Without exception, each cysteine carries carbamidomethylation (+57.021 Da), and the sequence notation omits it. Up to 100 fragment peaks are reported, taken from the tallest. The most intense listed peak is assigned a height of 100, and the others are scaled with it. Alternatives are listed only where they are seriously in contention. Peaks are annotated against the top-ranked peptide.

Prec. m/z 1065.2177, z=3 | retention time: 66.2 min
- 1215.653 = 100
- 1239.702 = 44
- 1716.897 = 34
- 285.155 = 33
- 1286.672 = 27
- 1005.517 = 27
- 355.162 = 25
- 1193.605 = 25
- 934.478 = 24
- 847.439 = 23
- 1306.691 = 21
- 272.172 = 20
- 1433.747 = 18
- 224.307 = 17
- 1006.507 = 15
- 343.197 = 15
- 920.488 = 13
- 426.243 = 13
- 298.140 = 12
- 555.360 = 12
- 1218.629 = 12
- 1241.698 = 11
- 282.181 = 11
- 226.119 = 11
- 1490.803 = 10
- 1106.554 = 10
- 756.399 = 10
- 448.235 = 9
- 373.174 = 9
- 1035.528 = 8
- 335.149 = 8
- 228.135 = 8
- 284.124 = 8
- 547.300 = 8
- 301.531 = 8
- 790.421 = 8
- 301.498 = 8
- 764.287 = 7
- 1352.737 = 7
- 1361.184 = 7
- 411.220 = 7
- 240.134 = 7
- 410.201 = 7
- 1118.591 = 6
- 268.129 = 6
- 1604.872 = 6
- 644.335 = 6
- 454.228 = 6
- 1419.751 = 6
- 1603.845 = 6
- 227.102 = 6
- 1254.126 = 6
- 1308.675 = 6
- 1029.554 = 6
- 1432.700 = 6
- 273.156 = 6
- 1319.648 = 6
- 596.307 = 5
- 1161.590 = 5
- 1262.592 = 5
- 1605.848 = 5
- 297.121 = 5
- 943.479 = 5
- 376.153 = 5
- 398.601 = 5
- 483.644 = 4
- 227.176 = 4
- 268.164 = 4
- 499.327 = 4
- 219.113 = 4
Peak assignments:
227.176: b(2)
273.156: internal SGK
282.181: internal APL
335.149: y(2)
343.197: internal GSVV
448.235: y(3)
499.327: b(5)
547.300: y(4)
764.287: internal PYDSWD
790.421: y(7)
847.439: y(8)
934.478: y(9)
943.479: b(9)-H2O
1005.517: y(10)
1118.591: y(11)
1193.605: b(24)-H2O^2
1215.653: y(12)
1262.592: b(11)
1286.672: y(13)
1319.648: b(12)
1432.700: b(13)
1433.747: y(14)
1603.845: y(16)
Call: LLSGKPYDSWDGLSAGLFAPLASGGSVVLCR
Confidence: 0.99
Mass error: +1.1 ppm
Matched intensity: 42%
Cleavages seen: 17 of 30
From protein: TIGR03089 family protein (OGH68_13840, A0ABY6I627)
Location: 196-226

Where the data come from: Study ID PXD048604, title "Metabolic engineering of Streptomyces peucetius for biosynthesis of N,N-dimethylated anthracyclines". The sample analysed here came from Streptomyces peucetius subsp. caesius. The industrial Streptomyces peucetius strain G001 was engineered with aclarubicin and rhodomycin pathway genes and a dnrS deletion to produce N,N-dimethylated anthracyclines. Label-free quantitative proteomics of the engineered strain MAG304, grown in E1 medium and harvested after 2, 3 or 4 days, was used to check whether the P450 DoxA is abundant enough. The digest was prepared with trypsin. Instrument used: Q Exactive HF. Fragmentation used: HCD.